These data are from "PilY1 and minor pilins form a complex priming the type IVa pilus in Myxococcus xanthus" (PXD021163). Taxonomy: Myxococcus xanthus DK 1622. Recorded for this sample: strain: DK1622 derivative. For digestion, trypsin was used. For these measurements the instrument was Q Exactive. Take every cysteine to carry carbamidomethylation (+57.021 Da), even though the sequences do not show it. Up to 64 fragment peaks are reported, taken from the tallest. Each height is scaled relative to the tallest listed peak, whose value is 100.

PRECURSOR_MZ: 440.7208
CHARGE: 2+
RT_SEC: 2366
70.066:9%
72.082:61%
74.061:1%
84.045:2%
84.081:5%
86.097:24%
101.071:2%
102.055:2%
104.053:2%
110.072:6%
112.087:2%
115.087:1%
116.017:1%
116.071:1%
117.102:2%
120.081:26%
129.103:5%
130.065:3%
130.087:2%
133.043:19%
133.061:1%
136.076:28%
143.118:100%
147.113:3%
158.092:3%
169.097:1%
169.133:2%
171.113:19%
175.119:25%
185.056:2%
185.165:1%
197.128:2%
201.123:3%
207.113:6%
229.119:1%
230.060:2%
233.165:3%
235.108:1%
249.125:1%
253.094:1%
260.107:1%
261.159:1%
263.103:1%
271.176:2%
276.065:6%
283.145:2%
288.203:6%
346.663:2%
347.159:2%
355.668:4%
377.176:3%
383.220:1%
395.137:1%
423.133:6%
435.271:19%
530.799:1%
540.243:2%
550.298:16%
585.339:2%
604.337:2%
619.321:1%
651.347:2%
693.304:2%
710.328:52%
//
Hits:
1. AVCDFIR 99%
Calculated monoisotopic mass: 879.4273 Da
Bond coverage: 5 of 6
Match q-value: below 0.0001
Precursor neutral mass: 879.427 Da
Order not fixed by the main ion series: A1-V2
Peak assignments: 175.119 (y1 +R), 288.203 (y2 +I), 435.271 (y3 +F), 550.298 (y4 +D), 710.328 (y5 +C), 355.668 (y5^2+), 171.113 (b2 +AV), 158.092 (y1-NH3), 271.176 (y2-NH3), 693.304 (y5-NH3), 346.663 (y5-H2O^2+), 347.159 (y5-NH3^2+), 143.118 (a2), 233.165 (int FI-CO), 235.108 (int DF-CO), 260.107 (int VC), 261.159 (int FI), 263.103 (int DF), 276.065 (int CD), 423.133 (int CDF), 72.082 (Imm-V), 86.097 (Imm-L/I), 112.087 (Imm-R-NH3), 120.081 (Imm-F), 133.043 (Imm-C(cam))